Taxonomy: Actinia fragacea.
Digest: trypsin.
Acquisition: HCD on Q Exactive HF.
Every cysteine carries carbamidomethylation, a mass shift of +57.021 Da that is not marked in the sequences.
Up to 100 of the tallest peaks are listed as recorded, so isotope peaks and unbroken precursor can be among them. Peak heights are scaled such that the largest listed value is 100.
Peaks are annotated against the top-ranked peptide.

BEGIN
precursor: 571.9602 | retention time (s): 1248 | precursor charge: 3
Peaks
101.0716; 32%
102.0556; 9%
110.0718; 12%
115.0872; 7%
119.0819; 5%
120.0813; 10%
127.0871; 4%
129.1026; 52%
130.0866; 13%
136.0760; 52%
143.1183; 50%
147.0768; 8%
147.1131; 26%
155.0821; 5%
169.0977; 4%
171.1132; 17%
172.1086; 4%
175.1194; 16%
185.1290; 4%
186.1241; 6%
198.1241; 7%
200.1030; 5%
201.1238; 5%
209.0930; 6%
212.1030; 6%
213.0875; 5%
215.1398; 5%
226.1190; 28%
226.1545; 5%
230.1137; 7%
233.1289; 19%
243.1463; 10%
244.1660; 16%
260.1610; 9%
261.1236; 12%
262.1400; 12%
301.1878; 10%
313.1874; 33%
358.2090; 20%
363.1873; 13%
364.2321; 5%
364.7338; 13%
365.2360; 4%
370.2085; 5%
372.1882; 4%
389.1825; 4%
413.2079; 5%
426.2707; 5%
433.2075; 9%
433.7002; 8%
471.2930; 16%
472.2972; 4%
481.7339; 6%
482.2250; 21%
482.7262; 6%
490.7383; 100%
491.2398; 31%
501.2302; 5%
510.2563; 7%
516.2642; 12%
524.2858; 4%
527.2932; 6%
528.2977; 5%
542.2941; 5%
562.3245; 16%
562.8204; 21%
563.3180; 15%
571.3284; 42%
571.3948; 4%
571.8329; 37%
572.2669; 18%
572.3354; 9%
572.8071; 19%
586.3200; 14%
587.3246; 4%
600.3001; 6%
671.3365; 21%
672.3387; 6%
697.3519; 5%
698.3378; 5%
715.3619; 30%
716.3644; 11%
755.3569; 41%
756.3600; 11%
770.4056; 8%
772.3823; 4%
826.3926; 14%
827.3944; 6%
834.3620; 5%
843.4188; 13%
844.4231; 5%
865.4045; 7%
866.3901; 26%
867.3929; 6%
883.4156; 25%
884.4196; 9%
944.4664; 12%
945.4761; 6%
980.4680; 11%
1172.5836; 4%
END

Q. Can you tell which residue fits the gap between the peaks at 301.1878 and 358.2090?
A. Measured gap 57.0212 versus residue mass 57.0215: a match to glycine (G).

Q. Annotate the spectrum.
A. 147.1131 (y1), 244.1660 (y2), 301.1878 (y3), 358.2090 (y4), 471.2930 (y5), 586.3200 (y6), 715.3619 (y7), 843.4188 (y8), 944.4664 (y9), 1172.5836 (y11), 772.3823 (y14++), 171.1132 (b2), 542.2941 (b5), 671.3365 (b6), 770.4056 (b7), 129.1026 (y1-H2O), 130.0866 (y1-NH3), 226.1545 (y2-H2O), 697.3519 (y7-H2O), 698.3378 (y7-NH3), 826.3926 (y8-NH3), 413.2079 (y8-H2O++), 198.1241 (b4-H2O++), 524.2858 (b5-H2O), 143.1183 (a2), 212.1030 (int GGP), 372.1882 (int NKE), 501.2302 (int NKEE), 101.0716 (Q immonium), 102.0556 (E immonium), 472.2972 (y5 iso1), 587.3246 (y6 iso1), 672.3387 (b6 iso1), 716.3644 (y7 iso1), 827.3944 (y8-NH3 iso1), 844.4231 (y8 iso1), 945.4761 (y9 iso1)

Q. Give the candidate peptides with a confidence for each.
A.
1. AVNKEEVTQEDLGGPK (99%)
Apparently also in the isolation window: YPQGSTFTDK/2 at m/z 572.27, with 261.1236 (b2), 262.1400 (y2), 363.1873 (y3), 389.1825 (b3), 510.2563 (y4), 755.3569 (y7), 883.4156 (y8), 980.4680 (y9)